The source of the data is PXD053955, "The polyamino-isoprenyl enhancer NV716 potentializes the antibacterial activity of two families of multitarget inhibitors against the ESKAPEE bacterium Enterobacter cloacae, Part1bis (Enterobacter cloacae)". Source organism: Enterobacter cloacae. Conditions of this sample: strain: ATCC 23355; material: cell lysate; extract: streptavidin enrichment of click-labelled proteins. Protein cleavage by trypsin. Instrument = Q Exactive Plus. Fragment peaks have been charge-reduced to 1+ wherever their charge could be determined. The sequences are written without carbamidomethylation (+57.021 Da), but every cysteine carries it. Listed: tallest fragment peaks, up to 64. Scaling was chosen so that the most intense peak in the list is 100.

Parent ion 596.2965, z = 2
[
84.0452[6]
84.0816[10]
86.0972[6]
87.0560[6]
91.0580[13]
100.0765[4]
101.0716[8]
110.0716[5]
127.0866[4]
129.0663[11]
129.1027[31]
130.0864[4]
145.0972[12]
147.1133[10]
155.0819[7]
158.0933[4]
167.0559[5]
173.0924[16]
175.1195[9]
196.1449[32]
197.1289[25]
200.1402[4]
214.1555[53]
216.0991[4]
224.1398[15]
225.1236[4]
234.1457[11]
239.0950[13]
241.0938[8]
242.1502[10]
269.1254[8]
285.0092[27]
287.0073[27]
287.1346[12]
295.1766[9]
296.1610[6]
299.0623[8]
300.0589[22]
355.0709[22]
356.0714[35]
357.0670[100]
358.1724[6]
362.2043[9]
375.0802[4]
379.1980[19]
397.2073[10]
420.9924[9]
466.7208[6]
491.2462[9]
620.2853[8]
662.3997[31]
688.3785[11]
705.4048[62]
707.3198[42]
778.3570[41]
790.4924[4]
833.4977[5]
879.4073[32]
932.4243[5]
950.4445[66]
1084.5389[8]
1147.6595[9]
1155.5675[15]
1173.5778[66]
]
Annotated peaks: E-H2O immonium at 84.05; K-NH3 immonium at 84.08; L/I immonium at 86.10; a1 at 101.07; y1-H2O at 129.10; y1-NH3 at 130.09; y1 at 147.11; a2 at 214.16; b2-H2O at 224.14; b2-NH3 at 225.12; y2 at 234.15; b2 at 242.15; b3-H2O at 295.18; b3-NH3 at 296.16; y3 at 362.20; b4-NH3 at 397.21; y9-H2O++ at 466.72; y4 at 491.25; y5 at 620.29; y6 at 707.32; y7 at 778.36; y8 at 879.41; y9-H2O at 932.42; y9 at 950.44
Peptide matches:
- QIATASEEQSK | 99%
Monoisotopic mass: 1190.5779 Da
Bonds covered: 9 of 10
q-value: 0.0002
Observed mass: 1190.578 Da